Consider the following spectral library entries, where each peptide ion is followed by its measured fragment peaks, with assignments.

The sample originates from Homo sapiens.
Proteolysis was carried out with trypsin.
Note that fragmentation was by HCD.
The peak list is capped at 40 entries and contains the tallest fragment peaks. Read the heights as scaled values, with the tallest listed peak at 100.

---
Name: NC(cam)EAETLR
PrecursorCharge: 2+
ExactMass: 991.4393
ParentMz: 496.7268
mz: [110.071, 120.081, 129.102, 132.077, 143.118, 175.119, 211.155, 226.082, 228.182, 256.177, 275.081, 288.203, 328.059, 343.172, 360.235, 369.218, 375.729, 389.250, 434.195, 458.887, 488.293, 500.282, 507.292, 518.293, 589.330, 603.321, 618.372, 636.346, 639.300, 653.399, 700.362, 718.372, 737.429, 750.326, 750.450, 819.394, 836.499, 878.401, 879.367, 888.386]
rel: [17, 19, 74, 78, 30, 62, 17, 10, 11, 12, 22, 10, 12, 10, 10, 10, 9, 30, 12, 11, 14, 9, 10, 33, 100, 11, 14, 9, 11, 11, 21, 91, 42, 9, 38, 19, 17, 12, 10, 32]
ann: [null, null, null, null, null, "y1", null, null, null, null, "b2", "y2", null, null, null, null, null, "y3", null, null, null, "y4-H2O", null, "y4", "y5", null, null, null, null, null, "y6-H2O", "y6", null, null, null, null, null, "y7", null, null]
Match confidence: 99%

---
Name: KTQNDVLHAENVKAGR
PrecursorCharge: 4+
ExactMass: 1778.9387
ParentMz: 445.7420
mz: [110.071, 129.102, 130.086, 136.076, 147.113, 175.119, 209.103, 216.133, 226.155, 230.113, 232.140, 251.151, 303.177, 327.845, 359.028, 359.696, 360.028, 362.217, 422.735, 431.272, 491.265, 511.932, 518.305, 547.807, 587.279, 589.341, 626.312, 641.364, 644.385, 661.339, 675.330, 686.346, 711.875, 718.385, 723.425, 773.424, 791.369, 844.464, 936.524, 964.520]
rel: [40, 100, 11, 18, 17, 18, 7, 5, 14, 6, 4, 5, 26, 10, 7, 8, 18, 8, 13, 15, 33, 6, 8, 10, 12, 8, 5, 7, 6, 5, 15, 6, 11, 5, 6, 10, 7, 15, 5, 5]
ann: ["immonium H", null, null, null, null, "y1", "HA internal", null, null, "TQ internal", "y2", "LH internal", "y3", "y9^3", null, null, null, null, "y8^2", "y4", "y9^2", null, null, "y10^2", "b5", null, null, null, "y6", null, null, "b6", "y13^2", null, null, "y7", null, "y8", null, null]
Match confidence: 99%